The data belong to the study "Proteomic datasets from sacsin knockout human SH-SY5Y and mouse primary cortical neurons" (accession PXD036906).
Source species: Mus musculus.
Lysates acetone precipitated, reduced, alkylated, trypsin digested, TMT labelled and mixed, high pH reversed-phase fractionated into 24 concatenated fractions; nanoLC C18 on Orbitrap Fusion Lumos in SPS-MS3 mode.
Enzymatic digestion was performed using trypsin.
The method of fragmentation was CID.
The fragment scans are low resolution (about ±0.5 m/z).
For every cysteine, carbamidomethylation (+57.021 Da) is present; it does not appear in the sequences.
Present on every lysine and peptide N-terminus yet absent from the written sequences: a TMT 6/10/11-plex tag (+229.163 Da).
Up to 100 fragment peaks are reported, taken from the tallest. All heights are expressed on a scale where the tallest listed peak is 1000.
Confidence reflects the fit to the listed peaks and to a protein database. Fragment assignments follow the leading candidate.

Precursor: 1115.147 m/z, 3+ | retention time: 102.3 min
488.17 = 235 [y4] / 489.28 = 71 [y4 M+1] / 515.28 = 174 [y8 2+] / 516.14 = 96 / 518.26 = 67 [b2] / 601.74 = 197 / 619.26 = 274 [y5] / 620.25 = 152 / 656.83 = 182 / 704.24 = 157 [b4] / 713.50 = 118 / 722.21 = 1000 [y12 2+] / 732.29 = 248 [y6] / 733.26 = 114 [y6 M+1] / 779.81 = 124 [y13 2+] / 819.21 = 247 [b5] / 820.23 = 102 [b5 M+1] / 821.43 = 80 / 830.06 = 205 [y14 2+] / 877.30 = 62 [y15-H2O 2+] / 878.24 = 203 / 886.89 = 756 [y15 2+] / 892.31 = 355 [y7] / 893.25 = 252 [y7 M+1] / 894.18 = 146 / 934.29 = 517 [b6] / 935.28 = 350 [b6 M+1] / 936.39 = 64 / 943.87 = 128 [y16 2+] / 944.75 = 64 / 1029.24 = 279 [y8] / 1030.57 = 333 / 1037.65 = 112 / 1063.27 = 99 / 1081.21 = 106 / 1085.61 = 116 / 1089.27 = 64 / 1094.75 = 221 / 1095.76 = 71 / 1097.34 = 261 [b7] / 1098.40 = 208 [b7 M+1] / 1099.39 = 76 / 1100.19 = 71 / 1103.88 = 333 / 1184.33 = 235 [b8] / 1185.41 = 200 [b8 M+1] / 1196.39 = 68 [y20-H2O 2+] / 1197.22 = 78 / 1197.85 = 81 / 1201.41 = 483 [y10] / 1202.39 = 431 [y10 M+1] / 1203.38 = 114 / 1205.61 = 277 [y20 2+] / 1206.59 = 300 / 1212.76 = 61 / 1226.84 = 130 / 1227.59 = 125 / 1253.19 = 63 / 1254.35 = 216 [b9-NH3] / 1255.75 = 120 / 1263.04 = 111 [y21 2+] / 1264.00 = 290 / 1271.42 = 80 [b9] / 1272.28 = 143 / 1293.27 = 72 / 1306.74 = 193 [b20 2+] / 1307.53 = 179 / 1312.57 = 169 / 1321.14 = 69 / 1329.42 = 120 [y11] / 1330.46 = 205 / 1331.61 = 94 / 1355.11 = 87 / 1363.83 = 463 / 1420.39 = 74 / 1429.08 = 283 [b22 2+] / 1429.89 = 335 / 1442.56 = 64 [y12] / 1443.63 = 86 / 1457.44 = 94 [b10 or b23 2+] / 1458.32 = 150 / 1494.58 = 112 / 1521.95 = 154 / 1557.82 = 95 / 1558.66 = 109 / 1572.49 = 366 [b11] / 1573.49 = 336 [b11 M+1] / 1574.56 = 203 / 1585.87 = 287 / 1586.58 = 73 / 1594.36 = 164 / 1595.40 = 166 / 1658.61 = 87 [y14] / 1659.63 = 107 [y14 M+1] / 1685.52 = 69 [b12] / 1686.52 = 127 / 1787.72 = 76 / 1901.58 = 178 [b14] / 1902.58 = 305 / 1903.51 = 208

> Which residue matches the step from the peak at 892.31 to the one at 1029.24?
The gap is 136.93, which matches histidine (H), residue mass 137.06.

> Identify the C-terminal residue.
Arginine (R).

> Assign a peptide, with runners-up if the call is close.
QCGEDDYSSWDLTDLQGDHCIMGQQR
Probability: 0.99

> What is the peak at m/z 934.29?
m/z 934.29 is assigned as b6, that is, the first 6 residues (QCGEDD), charge 1+.

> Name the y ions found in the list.
y4, y5, y6, y7, y8, y10, y11, y12, y13, y14, y15, y16, y20 and y21.

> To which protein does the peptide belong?
VPS10 domain-containing receptor SorCS2 (Sorcs2, Q9EPR5), residues 648 to 673.